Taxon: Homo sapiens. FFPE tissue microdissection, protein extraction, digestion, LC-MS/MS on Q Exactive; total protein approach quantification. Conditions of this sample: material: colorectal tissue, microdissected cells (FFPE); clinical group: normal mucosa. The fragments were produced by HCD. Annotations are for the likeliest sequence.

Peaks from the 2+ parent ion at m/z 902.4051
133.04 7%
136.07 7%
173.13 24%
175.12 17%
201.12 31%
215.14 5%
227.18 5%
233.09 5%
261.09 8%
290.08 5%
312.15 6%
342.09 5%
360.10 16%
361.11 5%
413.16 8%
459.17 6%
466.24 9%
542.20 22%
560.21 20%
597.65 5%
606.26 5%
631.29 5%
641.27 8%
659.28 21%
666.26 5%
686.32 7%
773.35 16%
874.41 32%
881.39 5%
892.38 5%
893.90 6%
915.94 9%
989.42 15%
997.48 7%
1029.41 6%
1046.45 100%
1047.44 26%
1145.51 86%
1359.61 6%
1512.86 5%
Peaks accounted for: {"1046.45": "y9", "1145.51": "y10", "874.41": "y7", "201.12": "b2", "173.13": "a2", "542.20": "b5-H2O", "659.28": "b6", "560.21": "b5", "175.12": "y1", "360.10": "internal-EDD", "773.35": "y6", "989.42": "y8", "466.24": "y3", "641.27": "b6-H2O", "686.32": "y5", "136.07": "Y immonium", "893.90": "prec-NH3++", "1029.41": "y9-NH3", "1359.61": "y12", "312.15": "b3-H2O", "459.17": "internal-EDDV", "342.09": "internal-EDD-H2O", "631.29": "a6"}
Best candidate: SLEDDVVGDTSGYYQR
Est. probability: 99%
Other possibilities: -
PTMs: none | Elemental formula: C76H114N20O31 | Monoisotopic mass: 1802.7959 Da | Mass error: -0.1 ppm | Cleavages seen: 11 of 15 | Species: Homo sapiens | Order taken from the database: S1-L2, E3-D4, G12-Y13, Y14-Q15